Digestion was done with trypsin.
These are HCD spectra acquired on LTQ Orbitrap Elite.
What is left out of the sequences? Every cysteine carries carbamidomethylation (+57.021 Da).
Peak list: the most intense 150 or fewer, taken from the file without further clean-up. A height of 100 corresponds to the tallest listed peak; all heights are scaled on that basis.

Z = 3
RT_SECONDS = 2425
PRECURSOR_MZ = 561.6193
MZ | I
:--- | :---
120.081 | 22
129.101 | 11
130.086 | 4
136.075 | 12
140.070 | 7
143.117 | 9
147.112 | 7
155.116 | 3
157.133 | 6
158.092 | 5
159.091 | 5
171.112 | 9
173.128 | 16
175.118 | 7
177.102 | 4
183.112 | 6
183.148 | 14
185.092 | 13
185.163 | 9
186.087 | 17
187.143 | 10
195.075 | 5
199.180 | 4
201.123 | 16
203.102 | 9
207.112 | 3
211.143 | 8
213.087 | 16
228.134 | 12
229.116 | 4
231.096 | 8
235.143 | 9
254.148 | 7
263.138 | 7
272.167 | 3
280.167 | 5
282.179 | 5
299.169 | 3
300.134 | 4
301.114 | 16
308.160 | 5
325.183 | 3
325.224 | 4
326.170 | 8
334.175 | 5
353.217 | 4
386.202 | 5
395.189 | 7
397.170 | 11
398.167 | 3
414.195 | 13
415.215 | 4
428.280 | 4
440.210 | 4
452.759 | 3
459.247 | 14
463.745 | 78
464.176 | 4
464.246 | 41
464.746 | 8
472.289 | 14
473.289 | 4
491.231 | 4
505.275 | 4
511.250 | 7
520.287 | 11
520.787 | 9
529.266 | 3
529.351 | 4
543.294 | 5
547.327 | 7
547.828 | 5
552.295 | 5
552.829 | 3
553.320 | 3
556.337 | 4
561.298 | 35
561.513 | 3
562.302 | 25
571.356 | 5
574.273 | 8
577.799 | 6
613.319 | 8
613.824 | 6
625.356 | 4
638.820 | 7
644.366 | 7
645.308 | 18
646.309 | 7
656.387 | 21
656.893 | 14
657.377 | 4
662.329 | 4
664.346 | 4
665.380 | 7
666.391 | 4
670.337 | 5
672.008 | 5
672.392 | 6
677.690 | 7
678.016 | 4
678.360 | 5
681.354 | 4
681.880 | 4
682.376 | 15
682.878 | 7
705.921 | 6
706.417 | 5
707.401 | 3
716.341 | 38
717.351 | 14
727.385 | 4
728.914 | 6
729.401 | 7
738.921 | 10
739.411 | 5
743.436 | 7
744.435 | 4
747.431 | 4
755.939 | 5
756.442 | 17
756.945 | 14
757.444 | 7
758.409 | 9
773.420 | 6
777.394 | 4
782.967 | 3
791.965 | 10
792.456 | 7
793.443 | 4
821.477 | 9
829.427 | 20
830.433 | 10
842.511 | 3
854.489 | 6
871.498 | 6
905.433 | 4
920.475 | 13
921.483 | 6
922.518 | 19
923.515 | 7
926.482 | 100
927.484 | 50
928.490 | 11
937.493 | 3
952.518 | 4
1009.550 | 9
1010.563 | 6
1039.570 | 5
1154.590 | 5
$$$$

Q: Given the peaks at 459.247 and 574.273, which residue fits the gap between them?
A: The gap amounts to 115.026; the matching residue is aspartate (D) at residue mass 115.027.

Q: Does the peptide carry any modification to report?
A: No.

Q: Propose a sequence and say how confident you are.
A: ETLNADIPLAADHFR
Confidence in the match: 99%
Other contenders: none found

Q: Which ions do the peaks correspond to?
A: imm. F = 120.081 | y1-NH3+ = 158.092 | y1+ = 175.118 | a2+ = 203.102 | b2-H2O+ = 213.087 | b2+ = 231.096 | internal PLA = 282.179 | internal LNA = 299.169 | internal NAD = 301.114 | b3-H2O+ = 326.170 | internal PLAA = 353.217 | internal LNAD = 414.195 | y7++ = 415.215 | b4-H2O+ = 440.210 | y3+ = 459.247 | y8++ = 463.745 | y8++ 13C = 464.246 | y8++ 13C2 = 464.746 | b5-H2O+ = 511.250 | y9++ = 520.287 | y9++ 13C = 520.787 | b5+ = 529.266 | y4+ = 574.273 | y10++ = 577.799 | y11++ = 613.319 | y11++ 13C = 613.824 | y5+ = 645.308 | y5+ 13C = 646.309 | y12++ = 670.337 | y6+ = 716.341 | y6+ 13C = 717.351 | y14++ = 777.394 | y7+ = 829.427 | y7+ 13C = 830.433 | y8+ = 926.482 | y8+ 13C = 927.484 | y8+ 13C2 = 928.490 | y9+ = 1039.570 | y10+ = 1154.590

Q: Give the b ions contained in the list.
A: b2 and b5.

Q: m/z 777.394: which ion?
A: For m/z 777.394, the assignment is y14++: the last 14 residues (TLNADIPLAADHFR), charge 2+.